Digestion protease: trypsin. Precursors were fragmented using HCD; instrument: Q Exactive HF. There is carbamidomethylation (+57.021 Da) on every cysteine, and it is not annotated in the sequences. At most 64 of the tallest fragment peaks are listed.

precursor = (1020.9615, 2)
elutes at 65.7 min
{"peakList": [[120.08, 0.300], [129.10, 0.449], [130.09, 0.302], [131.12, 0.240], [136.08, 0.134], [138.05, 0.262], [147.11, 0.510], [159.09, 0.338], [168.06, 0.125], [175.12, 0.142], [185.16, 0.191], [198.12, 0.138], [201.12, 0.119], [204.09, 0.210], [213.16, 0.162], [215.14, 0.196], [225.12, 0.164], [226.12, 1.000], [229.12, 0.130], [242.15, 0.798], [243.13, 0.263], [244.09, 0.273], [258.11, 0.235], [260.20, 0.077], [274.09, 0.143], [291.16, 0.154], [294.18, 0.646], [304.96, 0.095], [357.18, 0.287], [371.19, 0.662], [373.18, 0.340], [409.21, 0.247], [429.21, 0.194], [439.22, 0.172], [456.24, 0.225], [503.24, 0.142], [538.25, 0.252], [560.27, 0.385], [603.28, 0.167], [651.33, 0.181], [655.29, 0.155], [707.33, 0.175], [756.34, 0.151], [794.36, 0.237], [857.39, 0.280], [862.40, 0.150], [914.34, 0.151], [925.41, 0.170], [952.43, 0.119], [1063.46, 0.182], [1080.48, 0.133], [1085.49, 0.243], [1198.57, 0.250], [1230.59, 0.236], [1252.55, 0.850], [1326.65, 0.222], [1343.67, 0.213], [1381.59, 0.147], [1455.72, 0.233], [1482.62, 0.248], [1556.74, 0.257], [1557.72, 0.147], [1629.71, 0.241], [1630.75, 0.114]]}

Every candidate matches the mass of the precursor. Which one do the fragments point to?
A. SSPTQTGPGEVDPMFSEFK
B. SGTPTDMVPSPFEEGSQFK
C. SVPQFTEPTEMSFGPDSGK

Choice C (SVPQFTEPTEMSFGPDSGK).

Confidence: high
Fragment ions: y1 = 147.11 | y3 = 291.16 | y5 = 503.24 | y6 = 560.27 | y7 = 707.33 | y8 = 794.36 | y9 = 925.41 | y12 = 1252.55 | y13 = 1381.59 | y14 = 1482.62 | y15 = 1629.71 | y1-18 = 129.10 | y1-17 = 130.09 | PQF internal = 373.18 | PQFTE internal = 603.28 | F immonium = 120.08